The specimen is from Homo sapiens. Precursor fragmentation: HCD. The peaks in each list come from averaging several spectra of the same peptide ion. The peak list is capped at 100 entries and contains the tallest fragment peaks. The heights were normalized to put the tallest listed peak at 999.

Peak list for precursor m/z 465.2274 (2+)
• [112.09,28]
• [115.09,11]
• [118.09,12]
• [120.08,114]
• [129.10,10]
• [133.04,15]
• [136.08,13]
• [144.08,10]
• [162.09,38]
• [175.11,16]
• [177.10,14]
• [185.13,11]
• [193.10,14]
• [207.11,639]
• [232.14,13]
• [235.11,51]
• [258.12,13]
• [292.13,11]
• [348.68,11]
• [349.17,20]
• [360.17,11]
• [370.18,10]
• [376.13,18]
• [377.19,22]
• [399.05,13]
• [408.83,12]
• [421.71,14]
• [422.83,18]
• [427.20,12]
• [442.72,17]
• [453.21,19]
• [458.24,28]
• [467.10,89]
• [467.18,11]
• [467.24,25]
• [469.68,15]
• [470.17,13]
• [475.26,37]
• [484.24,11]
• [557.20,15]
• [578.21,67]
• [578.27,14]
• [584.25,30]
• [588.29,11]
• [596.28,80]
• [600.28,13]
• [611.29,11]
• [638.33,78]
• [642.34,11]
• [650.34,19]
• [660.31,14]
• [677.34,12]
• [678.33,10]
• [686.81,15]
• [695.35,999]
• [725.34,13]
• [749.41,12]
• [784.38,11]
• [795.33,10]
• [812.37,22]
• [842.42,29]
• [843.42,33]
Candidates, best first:
* SFGYRSGGV, very high, 99%
Formula: C41H60N12O13; Bonds covered: 7 of 8
Annotation: 112.09 is Imm-R-NH3 | 118.09 is y1 | 120.08 is Imm-F | 136.08 is Imm-Y | 175.11 is y2 | 207.11 is a2 | 235.11 is b2 | 292.13 is b3 | 377.19 is int GYR | 421.71 is y8^2 | 458.24 is y5-NH3 | 475.26 is y5 | 611.29 is b5 | 638.33 is y6 | 677.34 is y7-H2O | 678.33 is y7-H2O iso1 | 695.35 is y7 | 784.38 is a8 | 812.37 is b8 | 842.42 is y8